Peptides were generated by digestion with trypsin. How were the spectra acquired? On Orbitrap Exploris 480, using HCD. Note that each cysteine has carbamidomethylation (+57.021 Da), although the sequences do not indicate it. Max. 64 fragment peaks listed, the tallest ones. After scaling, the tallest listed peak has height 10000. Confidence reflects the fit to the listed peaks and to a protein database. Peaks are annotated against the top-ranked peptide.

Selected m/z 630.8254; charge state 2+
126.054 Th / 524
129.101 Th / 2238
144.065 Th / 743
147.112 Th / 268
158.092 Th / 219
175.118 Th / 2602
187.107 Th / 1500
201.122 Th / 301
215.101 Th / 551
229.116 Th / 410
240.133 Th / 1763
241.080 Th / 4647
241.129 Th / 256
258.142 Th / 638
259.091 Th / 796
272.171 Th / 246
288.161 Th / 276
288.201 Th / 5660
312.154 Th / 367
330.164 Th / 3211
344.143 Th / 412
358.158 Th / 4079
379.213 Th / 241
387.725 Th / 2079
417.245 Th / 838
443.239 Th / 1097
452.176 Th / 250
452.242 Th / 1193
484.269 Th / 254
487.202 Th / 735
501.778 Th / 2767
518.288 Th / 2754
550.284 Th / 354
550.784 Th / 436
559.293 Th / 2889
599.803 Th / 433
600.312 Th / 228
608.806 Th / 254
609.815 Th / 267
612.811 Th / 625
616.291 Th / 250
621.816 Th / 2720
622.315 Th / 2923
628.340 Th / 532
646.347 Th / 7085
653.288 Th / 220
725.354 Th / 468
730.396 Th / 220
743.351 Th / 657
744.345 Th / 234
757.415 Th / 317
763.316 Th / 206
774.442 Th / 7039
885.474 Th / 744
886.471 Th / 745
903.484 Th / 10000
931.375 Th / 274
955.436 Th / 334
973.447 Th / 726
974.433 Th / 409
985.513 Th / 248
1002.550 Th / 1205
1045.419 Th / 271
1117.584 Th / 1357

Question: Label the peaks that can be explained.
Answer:
* 175.118 = y(1) +R
* 288.201 = y(2) +I
* 417.245 = y(3) +E
* 518.288 = y(4) +T
* 646.347 = y(5) +Q
* 774.442 = y(6) +K
* 387.725 = y(6)^2
* 903.484 = y(7) +E
* 452.242 = y(7)^2
* 1002.550 = y(8) +V
* 501.778 = y(8)^2
* 1117.584 = y(9) +D
* 559.293 = y(9)^2
* 144.065 = b(1) +[Acetyl]-T
* 259.091 = b(2) +D
* 358.158 = b(3) +V
* 487.202 = b(4) +E
* 743.351 = b(6) +KQ
* 973.447 = b(8) +TE
* 158.092 = y(1)-NH3
* 628.340 = y(5)-H2O
* 757.415 = y(6)-NH3
* 379.213 = y(6)-NH3^2
* 885.474 = y(7)-H2O
* 443.239 = y(7)-H2O^2
* 550.284 = y(9)-H2O^2
* 550.784 = y(9)-NH3^2
* 241.080 = b(2)-H2O
* 955.436 = b(8)-H2O
* 330.164 = a(3)
* 621.816 = prec-H2O^2
* 187.107 = int. DV-CO
* 201.122 = int. VE-CO
* 215.101 = int. DV
* 229.116 = int. VE
* 240.133 = int. EK-H2O
* 258.142 = int. EK
* 344.143 = int. DVE
* 622.315 = prec-H2O^2 13C
* 886.471 = y(7)-H2O 13C

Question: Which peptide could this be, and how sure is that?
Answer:
  [Acetyl]-TDVEKQTEIR (0.99)

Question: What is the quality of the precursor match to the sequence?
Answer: Calculated m/z 630.8251 implies an error of +0.4 ppm.

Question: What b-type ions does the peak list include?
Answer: b1, b2, b3, b4, b6 and b8.

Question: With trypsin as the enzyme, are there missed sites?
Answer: Uncut after K5; total 1.